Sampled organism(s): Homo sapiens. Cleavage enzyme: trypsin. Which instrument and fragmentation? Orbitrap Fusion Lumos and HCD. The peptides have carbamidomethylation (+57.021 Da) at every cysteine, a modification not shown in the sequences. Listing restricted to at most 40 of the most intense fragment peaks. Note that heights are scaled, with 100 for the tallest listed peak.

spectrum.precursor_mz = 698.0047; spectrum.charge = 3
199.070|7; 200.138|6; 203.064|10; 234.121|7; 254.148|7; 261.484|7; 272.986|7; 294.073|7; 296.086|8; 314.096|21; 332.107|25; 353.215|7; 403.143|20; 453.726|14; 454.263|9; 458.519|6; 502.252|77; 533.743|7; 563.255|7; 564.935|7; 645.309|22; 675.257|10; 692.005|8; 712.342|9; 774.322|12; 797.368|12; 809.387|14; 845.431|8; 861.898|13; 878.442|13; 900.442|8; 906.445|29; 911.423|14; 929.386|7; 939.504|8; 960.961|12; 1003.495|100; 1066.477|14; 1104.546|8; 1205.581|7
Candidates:
1. (ac)-SSDASQGVITTPPPPSM(ox)PHK, 99%
Mods: acetylation on the N-terminus and oxidation on M17 | Chemical formula: C89H142N24O32S | Monoisotopic mass: 2090.9943 Da | Error: -1.0 ppm | Explained intensity: 65% | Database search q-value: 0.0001 | Protein: Gamma-adducin (ADD3, Q9UEY8) | Position in protein: 2-21 | Protein's organism: Homo sapiens | Measured neutral mass: 2090.992 Da | Residues whose order the peaks leave open: S1-D3, S5-G7, P15-K20
Marked peaks:
199.070|7 = b2-H2O; 200.138|6 = unknown; 203.064|10 = int SD; 234.121|7 = unknown; 254.148|7 = unknown; 261.484|7 = unknown; 272.986|7 = unknown; 294.073|7 = unknown; 296.086|8 = unknown; 314.096|21 = b3-H2O; 332.107|25 = b3; 353.215|7 = unknown; 403.143|20 = b4; 453.726|14 = y8++; 454.263|9 = unknown; 458.519|6 = unknown; 502.252|77 = y9++; 533.743|7 = unknown; 563.255|7 = unknown; 564.935|7 = unknown; 645.309|22 = unknown; 675.257|10 = b7; 692.005|8 = precursor-H2O+++; 712.342|9 = y6; 774.322|12 = b8; 797.368|12 = unknown; 809.387|14 = y7; 845.431|8 = y16++; 861.898|13 = unknown; 878.442|13 = unknown; 900.442|8 = unknown; 906.445|29 = y8; 911.423|14 = unknown; 929.386|7 = unknown; 939.504|8 = y9-CH4SO; 960.961|12 = unknown; 1003.495|100 = y9; 1066.477|14 = unknown; 1104.546|8 = y10; 1205.581|7 = y11